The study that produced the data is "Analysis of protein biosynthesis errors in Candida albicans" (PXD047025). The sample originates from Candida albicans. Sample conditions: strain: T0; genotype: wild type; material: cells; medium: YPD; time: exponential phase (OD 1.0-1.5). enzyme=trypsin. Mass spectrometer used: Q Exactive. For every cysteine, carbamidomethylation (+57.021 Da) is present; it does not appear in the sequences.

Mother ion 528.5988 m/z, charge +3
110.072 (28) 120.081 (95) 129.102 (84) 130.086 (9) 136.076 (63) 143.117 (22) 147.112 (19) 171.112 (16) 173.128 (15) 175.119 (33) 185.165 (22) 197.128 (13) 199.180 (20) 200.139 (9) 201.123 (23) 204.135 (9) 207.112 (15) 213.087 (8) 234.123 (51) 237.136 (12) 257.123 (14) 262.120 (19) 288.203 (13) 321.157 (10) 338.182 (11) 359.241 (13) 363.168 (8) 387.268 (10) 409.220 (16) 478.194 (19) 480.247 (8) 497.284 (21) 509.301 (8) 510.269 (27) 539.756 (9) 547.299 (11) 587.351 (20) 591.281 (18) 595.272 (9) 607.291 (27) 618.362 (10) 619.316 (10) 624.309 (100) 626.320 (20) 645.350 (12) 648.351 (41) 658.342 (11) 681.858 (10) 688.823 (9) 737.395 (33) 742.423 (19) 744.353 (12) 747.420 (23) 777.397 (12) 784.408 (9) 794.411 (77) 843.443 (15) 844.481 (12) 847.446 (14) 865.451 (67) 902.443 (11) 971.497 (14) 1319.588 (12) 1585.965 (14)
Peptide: NFTDIQAGLNTAYR
Match confidence: firm
Formula: C69H106N20O23 | Precursor mass error: +0.4 ppm | Explained intensity: 53% | Backbone bonds with an ion: 12 of 13 | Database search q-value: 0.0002 | Taxon: Candida albicans | Order not fixed by the main ion series: N1-F2
Assignments:
120.081,imm(F)
136.076,imm(Y)
143.117,int. GL-CO
171.112,int. GL
175.119,y1
234.123,a2
257.123,int. QAG
262.120,b2
321.157,y2-NH3
338.182,y2
363.168,b3
409.220,y3
478.194,b4
510.269,y4
591.281,b5
607.291,y5-NH3
624.309,y5
737.395,y6
777.397,y7-NH3
794.411,y7
847.446,y8-H2O
865.451,y8